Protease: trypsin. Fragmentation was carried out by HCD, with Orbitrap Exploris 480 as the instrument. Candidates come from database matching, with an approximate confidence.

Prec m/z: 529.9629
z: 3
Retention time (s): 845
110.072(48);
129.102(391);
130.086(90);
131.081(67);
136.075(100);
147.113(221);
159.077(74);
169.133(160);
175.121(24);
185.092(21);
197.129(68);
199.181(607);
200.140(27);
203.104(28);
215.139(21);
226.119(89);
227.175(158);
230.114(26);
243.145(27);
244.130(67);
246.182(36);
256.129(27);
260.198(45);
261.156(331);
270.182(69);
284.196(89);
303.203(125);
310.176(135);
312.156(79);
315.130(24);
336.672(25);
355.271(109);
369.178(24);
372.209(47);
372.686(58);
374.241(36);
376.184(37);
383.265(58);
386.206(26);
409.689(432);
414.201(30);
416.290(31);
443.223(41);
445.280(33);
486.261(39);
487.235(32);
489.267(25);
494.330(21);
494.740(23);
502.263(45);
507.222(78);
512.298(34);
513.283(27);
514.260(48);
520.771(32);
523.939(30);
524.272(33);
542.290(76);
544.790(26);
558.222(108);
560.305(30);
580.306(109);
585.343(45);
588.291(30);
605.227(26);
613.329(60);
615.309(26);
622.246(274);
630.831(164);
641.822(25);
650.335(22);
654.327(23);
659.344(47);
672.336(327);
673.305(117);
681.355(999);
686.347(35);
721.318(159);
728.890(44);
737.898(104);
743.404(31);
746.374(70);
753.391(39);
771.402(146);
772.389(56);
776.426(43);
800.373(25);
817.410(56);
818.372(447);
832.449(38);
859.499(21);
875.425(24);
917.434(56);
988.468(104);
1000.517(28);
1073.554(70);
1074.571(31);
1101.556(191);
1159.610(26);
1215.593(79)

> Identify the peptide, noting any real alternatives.
LITTAQTREEAINK
Assignment confidence: very high

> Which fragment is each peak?
129.10 = y1-H2O+, 130.09 = y1-NH3+, 131.08 = y2++, 147.11 = y1+, 199.18 = a2+, 227.18 = b2+, 243.15 = y2-H2O+, 244.13 = y2-NH3+, 261.16 = y2+, 374.24 = y3+, 445.28 = y4+, 544.79 = y9++, 580.31 = y10++, 630.83 = y11++, 681.36 = y12++, 728.89 = y13-H2O++, 737.90 = y13++, 1159.61 = y10+
Probably co-isolated: SAAKQEGVPVDMDNK [z=3] - 159.08 = b2+, 230.11 = b3+, 376.18 = y3+, 507.22 = y4+, 615.31 = b6+, 622.25 = y5+, 672.34 = b7+, 721.32 = y6+, 771.40 = b8+, 818.37 = y7+, 917.43 = y8+